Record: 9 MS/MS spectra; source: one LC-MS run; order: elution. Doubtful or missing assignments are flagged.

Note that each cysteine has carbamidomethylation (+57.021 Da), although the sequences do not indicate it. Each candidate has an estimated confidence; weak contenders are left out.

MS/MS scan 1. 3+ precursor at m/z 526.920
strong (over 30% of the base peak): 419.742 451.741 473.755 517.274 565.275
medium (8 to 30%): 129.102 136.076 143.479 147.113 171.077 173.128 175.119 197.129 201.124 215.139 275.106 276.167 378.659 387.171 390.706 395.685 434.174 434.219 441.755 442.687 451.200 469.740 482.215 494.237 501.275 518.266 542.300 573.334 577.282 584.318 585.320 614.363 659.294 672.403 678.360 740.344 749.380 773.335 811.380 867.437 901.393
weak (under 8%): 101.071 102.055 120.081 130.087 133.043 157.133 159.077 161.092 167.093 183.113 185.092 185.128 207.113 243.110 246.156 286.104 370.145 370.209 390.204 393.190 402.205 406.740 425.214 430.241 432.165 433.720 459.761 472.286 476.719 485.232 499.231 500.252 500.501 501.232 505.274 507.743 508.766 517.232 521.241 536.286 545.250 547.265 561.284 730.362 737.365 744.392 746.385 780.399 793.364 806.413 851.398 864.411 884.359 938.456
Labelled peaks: 175.119 [y1]; 393.190 [y3]; 494.237 [y4]; 565.275 [y5]; 678.360 [y6]; 806.413 [y7]; 432.165 [b3]; 545.250 [b4]; 659.294 [b5]; 773.335 [b6]; 387.171 [b6²⁺]; 901.393 [b7]; 451.200 [b7²⁺]; 507.743 [b8²⁺]; 430.241 [y4-CH4SO]; 501.275 [y5-CH4SO]; 547.265 [y5-H2O]; 614.363 [y6-CH4SO]; 378.659 [b6-NH3²⁺]; 884.359 [b7-NH3]; 442.687 [b7-NH3²⁺]; 499.231 [b8-NH3²⁺]; 133.043 [a1]; 521.241 [prec-NH3³⁺]; 101.071 [Imm-Q]
Potential peptides:
* CRDLNNQLATAM(ox)R (0.99)
Monoisotopic mass: 1577.7402 Da

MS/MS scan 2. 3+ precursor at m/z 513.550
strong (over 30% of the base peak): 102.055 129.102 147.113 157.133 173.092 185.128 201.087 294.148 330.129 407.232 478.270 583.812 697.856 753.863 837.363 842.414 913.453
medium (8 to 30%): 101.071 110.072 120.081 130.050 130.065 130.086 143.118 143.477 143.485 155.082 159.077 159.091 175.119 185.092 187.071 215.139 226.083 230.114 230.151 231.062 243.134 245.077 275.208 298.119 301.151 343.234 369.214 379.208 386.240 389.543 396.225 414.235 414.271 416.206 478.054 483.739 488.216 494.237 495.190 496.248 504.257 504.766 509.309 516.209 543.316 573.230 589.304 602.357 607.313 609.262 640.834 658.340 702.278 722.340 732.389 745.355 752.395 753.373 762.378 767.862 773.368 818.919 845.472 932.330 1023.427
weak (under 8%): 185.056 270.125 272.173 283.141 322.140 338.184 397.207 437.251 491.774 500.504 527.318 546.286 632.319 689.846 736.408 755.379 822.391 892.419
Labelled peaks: 147.113 [y1]; 294.148 [y2]; 407.232 [y3]; 478.270 [y4]; 607.313 [y5]; 722.340 [y6]; 837.363 [y7]; 1023.427 [y9]; 201.087 [b2]; 330.129 [b3]; 516.209 [b4]; 573.230 [b5]; 702.278 [b6]; 932.330 [b8]; 129.102 [y1-H2O]; 130.086 [y1-NH3]; 230.151 [y2-CH4SO]; 343.234 [y3-CH4SO]; 414.271 [y4-CH4SO]; 543.316 [y5-CH4SO]; 589.304 [y5-H2O]; 658.340 [y6-CH4SO]; 773.368 [y7-CH4SO]; 173.092 [a2]; 488.216 [a4]; 102.055 [Imm-E]; 159.091 [Imm-W]
Potential peptides:
* AEEWGEDDEAIM(ox)K (0.99)
Monoisotopic mass: 1537.6243 Da
Probable co-eluting peptide: QTAIIENNPSHLEQAEKK, 4+, precursor 513.27. Ions: 230.114 [b2]; 275.208 [y2]; 301.151 [b3]; 414.235 [b4]; 527.318 [b5]; 732.389 [y6]; 845.472 [y7]

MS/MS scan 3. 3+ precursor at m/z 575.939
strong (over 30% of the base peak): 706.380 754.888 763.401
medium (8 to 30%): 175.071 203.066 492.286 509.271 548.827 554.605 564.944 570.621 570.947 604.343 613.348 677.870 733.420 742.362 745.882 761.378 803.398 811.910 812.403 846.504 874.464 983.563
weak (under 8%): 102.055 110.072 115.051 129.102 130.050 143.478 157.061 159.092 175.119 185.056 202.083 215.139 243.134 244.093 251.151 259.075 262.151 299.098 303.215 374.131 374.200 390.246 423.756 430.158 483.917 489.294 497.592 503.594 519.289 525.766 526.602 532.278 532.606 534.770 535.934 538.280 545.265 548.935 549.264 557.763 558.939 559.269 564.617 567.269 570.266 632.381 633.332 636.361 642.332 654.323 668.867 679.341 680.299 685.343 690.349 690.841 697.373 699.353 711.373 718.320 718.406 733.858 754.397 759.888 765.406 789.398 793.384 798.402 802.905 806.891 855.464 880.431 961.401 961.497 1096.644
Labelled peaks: 175.119 [y1]; 303.215 [y2]; 489.294 [y3]; 636.361 [y4]; 765.406 [y5]; 880.431 [y6]; 761.378 [y11²⁺]; 718.320 [b6]; 961.401 [b8]; 374.200 [y5-H2O²⁺]; 654.323 [b6-CH4SO]; 554.605 [prec-CH4SO³⁺]; 570.266 [prec-NH3³⁺]; 102.055 [Imm-E]; 159.092 [Imm-W]
Potential peptides:
* M(ox)GRIEDQDEFWKR (0.90)
Monoisotopic mass: 1724.7941 Da
Probable co-eluting peptide: DSNGEEIHLTLESRK, 3+, precursor 576.62. Ions: 203.066 [b2]; 374.131 [b4]; 390.246 [y3]; 519.289 [y4]; 733.420 [y6]; 846.504 [y7]; 983.563 [y8]; 1096.644 [y9]

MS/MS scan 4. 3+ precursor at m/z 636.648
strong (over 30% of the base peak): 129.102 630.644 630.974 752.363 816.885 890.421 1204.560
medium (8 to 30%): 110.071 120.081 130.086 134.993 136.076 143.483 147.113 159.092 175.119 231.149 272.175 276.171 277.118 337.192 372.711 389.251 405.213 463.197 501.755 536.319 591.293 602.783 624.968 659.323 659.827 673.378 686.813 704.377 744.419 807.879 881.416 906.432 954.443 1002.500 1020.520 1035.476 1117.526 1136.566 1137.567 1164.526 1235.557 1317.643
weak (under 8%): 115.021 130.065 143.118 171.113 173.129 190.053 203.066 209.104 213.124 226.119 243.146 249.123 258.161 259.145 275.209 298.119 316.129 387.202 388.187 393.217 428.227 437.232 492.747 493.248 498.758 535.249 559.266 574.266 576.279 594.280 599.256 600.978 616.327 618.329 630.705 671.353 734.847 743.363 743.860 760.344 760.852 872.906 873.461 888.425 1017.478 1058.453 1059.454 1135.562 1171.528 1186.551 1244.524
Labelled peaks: 147.113 [y1]; 275.209 [y2]; 389.251 [y3]; 536.319 [y4]; 673.378 [y5]; 337.192 [y5²⁺]; 744.419 [y6]; 372.711 [y6²⁺]; 873.461 [y7]; 437.232 [y7²⁺]; 1002.500 [y8]; 501.755 [y8²⁺]; 1117.526 [y9]; 559.266 [y9²⁺]; 1204.560 [y10]; 602.783 [y10²⁺]; 1317.643 [y11]; 659.323 [y11²⁺]; 752.363 [y12²⁺]; 816.885 [y13²⁺]; 890.421 [y14²⁺]; 276.171 [b2]; 405.213 [b3]; 591.293 [b4]; 704.377 [b5]; 906.432 [b7]; 1035.476 [b8]; 1164.526 [b9]; 1235.557 [b10]; 686.813 [b11²⁺]; 760.344 [b12²⁺]; 881.416 [b14²⁺]; 129.102 [y1-H2O]; 130.086 [y1-NH3]; 428.227 [y7-H2O²⁺]; 492.747 [y8-H2O²⁺]; 1186.551 [y10-H2O]; 743.363 [y12-H2O²⁺]; 807.879 [y13-H2O²⁺]; 258.161 [b2-H2O]; 259.145 [b2-NH3]; 387.202 [b3-H2O]; 388.187 [b3-NH3]; 574.266 [b4-NH3]; 888.425 [b7-H2O]; 872.906 [b14-NH3²⁺]; 630.644 [prec-H2O³⁺]; 630.974 [prec-NH3³⁺]; 203.066 [int SD]; 209.104 [int AH]; 243.146 [int NK]; 249.123 [int FE-CO]; 277.118 [int FE]; 298.119 [int EW-H2O]; 316.129 [int EW]; 463.197 [int FEW]; 576.279 [int FEWL]; 110.071 [Imm-H]; 120.081 [Imm-F]; 159.092 [Imm-W]; 493.248 [y8-H2O²⁺+i]; 659.827 [y11²⁺+i]; 743.860 [y12-H2O²⁺+i]; 760.852 [b12²⁺+i]
Potential peptides:
* KFEWLSDEEAHFNKK (0.99)
Monoisotopic mass: 1906.9214 Da

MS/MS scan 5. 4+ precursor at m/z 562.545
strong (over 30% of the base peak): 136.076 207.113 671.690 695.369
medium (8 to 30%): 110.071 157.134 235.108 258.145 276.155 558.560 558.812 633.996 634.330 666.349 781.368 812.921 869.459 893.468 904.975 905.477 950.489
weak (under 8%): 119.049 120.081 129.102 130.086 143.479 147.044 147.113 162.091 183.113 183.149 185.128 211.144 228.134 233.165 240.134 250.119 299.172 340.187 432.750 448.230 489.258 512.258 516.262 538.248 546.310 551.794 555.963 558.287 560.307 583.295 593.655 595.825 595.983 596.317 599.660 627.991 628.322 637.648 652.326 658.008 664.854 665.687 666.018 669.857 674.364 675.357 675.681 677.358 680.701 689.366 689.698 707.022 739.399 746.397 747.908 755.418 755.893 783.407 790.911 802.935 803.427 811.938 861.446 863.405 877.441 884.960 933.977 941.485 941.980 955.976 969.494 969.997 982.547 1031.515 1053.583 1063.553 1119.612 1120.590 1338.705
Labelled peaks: 147.113 [y1]; 276.155 [y2]; 538.248 [y4]; 666.349 [y5]; 781.368 [y6]; 1031.515 [y8]; 516.262 [y8²⁺]; 1338.705 [y11]; 669.857 [y11²⁺]; 747.908 [y12²⁺]; 811.938 [y13²⁺]; 893.468 [y14²⁺]; 595.983 [y14³⁺]; 950.489 [y15²⁺]; 633.996 [y15³⁺]; 671.690 [y16³⁺]; 695.369 [y17³⁺]; 235.108 [b2]; 677.358 [b11²⁺]; 658.008 [b16³⁺]; 129.102 [y1-H2O]; 130.086 [y1-NH3]; 258.145 [y2-H2O]; 739.399 [y12-NH3²⁺]; 802.935 [y13-H2O²⁺]; 803.427 [y13-NH3²⁺]; 884.960 [y14-NH3²⁺]; 941.485 [y15-H2O²⁺]; 941.980 [y15-NH3²⁺]; 207.113 [a2]; 558.287 [prec-NH3⁴⁺]; 157.134 [int AL-CO]; 183.149 [int PL-CO]; 185.128 [int AL]; 211.144 [int PL]; 228.134 [int LN]; 299.172 [int ALN]; 448.230 [int YQR]; 110.071 [Imm-H]; 120.081 [Imm-F]; 136.076 [Imm-Y]; 596.317 [y14³⁺+i]; 634.330 [y15³⁺+i]
Potential peptides:
* YALNYQRPPLHIDKFDEK (0.99)
Monoisotopic mass: 2246.1484 Da

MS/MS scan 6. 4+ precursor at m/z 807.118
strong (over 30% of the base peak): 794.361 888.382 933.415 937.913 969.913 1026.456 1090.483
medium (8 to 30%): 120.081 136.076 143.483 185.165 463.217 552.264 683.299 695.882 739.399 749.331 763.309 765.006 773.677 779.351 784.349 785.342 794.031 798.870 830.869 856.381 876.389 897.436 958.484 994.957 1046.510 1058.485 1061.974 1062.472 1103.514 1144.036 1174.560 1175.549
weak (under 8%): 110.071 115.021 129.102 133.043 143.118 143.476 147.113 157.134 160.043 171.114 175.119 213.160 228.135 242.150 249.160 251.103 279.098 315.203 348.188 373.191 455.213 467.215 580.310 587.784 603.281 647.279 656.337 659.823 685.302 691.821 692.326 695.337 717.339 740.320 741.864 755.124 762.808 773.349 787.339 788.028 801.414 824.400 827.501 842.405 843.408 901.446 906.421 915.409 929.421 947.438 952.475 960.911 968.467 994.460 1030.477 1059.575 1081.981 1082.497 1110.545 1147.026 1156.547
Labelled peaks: 147.113 [y1]; 691.821 [y11²⁺]; 749.331 [y12²⁺]; 830.869 [y13²⁺]; 888.382 [y14²⁺]; 969.913 [y15²⁺]; 1026.456 [y16²⁺]; 1061.974 [y17²⁺]; 1090.483 [y18²⁺]; 1147.026 [y19²⁺]; 1175.549 [y20²⁺]; 213.160 [b2]; 373.191 [b3]; 603.281 [b5]; 763.309 [b6]; 876.389 [b7]; 933.415 [b8]; 1046.510 [b9]; 1103.514 [b10]; 1174.560 [b11]; 129.102 [y1-H2O]; 659.823 [y11-CH4SO²⁺]; 717.339 [y12-CH4SO²⁺]; 798.870 [y13-CH4SO²⁺]; 856.381 [y14-CH4SO²⁺]; 937.913 [y15-CH4SO²⁺]; 960.911 [y15-H2O²⁺]; 994.460 [y16-CH4SO²⁺]; 1058.485 [y18-CH4SO²⁺]; 1081.981 [y18-NH3²⁺]; 915.409 [b8-H2O]; 1156.547 [b11-H2O]; 185.165 [a2]; 143.118 [int IG-CO]; 171.114 [int IG]; 228.135 [int GIG]; 242.150 [int IGA]; 251.103 [int YD-CO]; 279.098 [int YD]; 463.217 [int AIYD]; 133.043 [Imm-C(cam)]; 136.076 [Imm-Y]; 692.326 [y11²⁺+i]; 994.957 [y16-CH4SO²⁺+i]; 1062.472 [y17²⁺+i]
Potential peptides:
* VLCTECIGIGAIYDYDQAENTLREM(ox)M(ox)K (0.99)
Monoisotopic mass: 3224.4498 Da

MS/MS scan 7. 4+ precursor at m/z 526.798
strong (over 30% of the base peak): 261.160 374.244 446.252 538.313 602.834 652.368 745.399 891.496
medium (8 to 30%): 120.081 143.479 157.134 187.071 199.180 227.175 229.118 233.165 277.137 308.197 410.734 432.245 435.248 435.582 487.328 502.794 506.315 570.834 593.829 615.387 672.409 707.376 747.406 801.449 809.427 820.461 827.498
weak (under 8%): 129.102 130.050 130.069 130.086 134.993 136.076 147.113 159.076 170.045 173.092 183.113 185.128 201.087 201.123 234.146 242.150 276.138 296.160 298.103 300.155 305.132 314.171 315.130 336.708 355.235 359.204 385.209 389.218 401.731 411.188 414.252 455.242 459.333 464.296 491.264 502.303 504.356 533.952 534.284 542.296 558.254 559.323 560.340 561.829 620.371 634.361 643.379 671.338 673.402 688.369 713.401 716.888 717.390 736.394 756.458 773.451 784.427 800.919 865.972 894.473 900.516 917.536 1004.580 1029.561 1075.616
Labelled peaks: 147.113 [y1]; 234.146 [y2]; 432.245 [y4]; 560.340 [y5]; 707.376 [y6]; 820.461 [y7]; 410.734 [y7²⁺]; 891.496 [y8]; 446.252 [y8²⁺]; 1004.580 [y9]; 502.794 [y9²⁺]; 1075.616 [y10]; 538.313 [y10²⁺]; 602.834 [y11²⁺]; 652.368 [y12²⁺]; 435.248 [y12³⁺]; 716.888 [y13²⁺]; 745.399 [y14²⁺]; 809.427 [y15²⁺]; 865.972 [y16²⁺]; 261.160 [b2]; 374.244 [b3]; 487.328 [b4]; 615.387 [b5]; 672.409 [b6]; 801.449 [b7]; 900.516 [b8]; 1029.561 [b9]; 129.102 [y1-H2O]; 130.086 [y1-NH3]; 643.379 [y6-CH4SO]; 756.458 [y7-CH4SO]; 401.731 [y7-H2O²⁺]; 827.498 [y8-CH4SO]; 414.252 [y8-CH4SO²⁺]; 506.315 [y10-CH4SO²⁺]; 570.834 [y11-CH4SO²⁺]; 593.829 [y11-H2O²⁺]; 620.371 [y12-CH4SO²⁺]; 713.401 [y14-CH4SO²⁺]; 736.394 [y14-H2O²⁺]; 800.919 [y15-NH3²⁺]; 784.427 [b7-NH3]; 233.165 [a2]; 459.333 [a4]; 773.451 [a7]; 157.134 [int AI-CO]; 159.076 [int GE-CO]; 173.092 [int EA-CO]; 185.128 [int AI]; 187.071 [int GE]; 199.180 [int LI-CO]; 201.087 [int EA]; 201.123 [int EV-CO]; 227.175 [int LI]; 229.118 [int EV]; 242.150 [int LQ]; 276.138 [int M(ox)K]; 296.160 [int EAI-H2O]; 300.155 [int VEA]; 314.171 [int EAI]; 315.130 [int QGE]; 355.235 [int ILQ]; 385.209 [int EAIA]; 389.218 [int LM(ox)K]; 120.081 [Imm-F]; 435.582 [y12³⁺+i]; 717.390 [y13²⁺+i]
Potential peptides:
* FLILQGEVEAIALM(ox)KPTSK (0.99)
Monoisotopic mass: 2103.1650 Da

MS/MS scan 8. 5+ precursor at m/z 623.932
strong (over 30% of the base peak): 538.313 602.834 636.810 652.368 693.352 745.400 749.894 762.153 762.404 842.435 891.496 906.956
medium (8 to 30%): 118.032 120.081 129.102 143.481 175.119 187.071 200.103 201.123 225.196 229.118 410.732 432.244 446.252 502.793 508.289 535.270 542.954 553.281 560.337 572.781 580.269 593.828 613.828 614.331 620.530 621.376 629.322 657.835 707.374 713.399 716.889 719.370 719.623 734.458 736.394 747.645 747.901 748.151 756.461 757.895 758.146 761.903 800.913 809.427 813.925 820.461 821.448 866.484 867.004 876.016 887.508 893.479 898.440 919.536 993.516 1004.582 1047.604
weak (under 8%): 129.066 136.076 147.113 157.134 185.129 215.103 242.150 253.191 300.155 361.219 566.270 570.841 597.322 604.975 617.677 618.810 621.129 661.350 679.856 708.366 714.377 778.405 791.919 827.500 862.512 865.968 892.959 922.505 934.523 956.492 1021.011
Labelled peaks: 147.113 [y1]; 432.244 [y4]; 560.337 [y5]; 707.374 [y6]; 820.461 [y7]; 410.732 [y7²⁺]; 891.496 [y8]; 446.252 [y8²⁺]; 1004.582 [y9]; 502.793 [y9²⁺]; 538.313 [y10²⁺]; 602.834 [y11²⁺]; 652.368 [y12²⁺]; 716.889 [y13²⁺]; 745.400 [y14²⁺]; 809.427 [y15²⁺]; 865.968 [y16²⁺]; 922.505 [y17²⁺]; 129.066 [b2]; 242.150 [b3]; 580.269 [b10²⁺]; 636.810 [b11²⁺]; 693.352 [b12²⁺]; 749.894 [b13²⁺]; 813.925 [b14²⁺]; 542.954 [b14³⁺]; 842.435 [b15²⁺]; 906.956 [b16²⁺]; 604.975 [b16³⁺]; 956.492 [b17²⁺]; 1021.011 [b18²⁺]; 129.102 [y1-H2O]; 756.461 [y7-CH4SO]; 827.500 [y8-CH4SO]; 593.828 [y11-H2O²⁺]; 713.399 [y14-CH4SO²⁺]; 736.394 [y14-H2O²⁺]; 800.913 [y15-NH3²⁺]; 898.440 [b16-NH3²⁺]; 620.530 [prec-NH3⁵⁺]; 157.134 [int AI-CO]; 185.129 [int AI]; 187.071 [int GE]; 201.123 [int ID-CO]; 229.118 [int ID]; 300.155 [int VEA]; 120.081 [Imm-F]
Potential peptides:
* AGIDM(ox)THNRFLILQGEVEAIALM(ox)KPTSK (0.99)
Monoisotopic mass: 3114.6206 Da

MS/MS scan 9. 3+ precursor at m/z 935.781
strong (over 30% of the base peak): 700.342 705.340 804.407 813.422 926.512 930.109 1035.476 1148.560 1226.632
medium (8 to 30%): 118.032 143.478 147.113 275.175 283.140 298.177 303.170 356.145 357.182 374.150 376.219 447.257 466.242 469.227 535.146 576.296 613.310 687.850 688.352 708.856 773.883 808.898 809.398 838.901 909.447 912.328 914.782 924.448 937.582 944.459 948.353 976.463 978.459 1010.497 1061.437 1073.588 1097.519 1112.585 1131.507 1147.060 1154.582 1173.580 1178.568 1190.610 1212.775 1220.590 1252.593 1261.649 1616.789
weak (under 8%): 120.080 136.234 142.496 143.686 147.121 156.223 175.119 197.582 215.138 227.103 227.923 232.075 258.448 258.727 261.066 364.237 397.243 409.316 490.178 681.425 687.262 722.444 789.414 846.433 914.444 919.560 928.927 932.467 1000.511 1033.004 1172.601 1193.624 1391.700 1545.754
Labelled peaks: none
Potential peptides: unidentified

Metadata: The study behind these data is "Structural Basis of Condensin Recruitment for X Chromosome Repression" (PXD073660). The sample was sourced from Caenorhabditis elegans. Recorded for this sample: treatment: BS3 cross-linking; dose: 0.5 mM BS3; extract: in-gel trypsin digest of cross-linked bands. Digestion was done with trypsin. For these measurements the instrument was Orbitrap Ascend.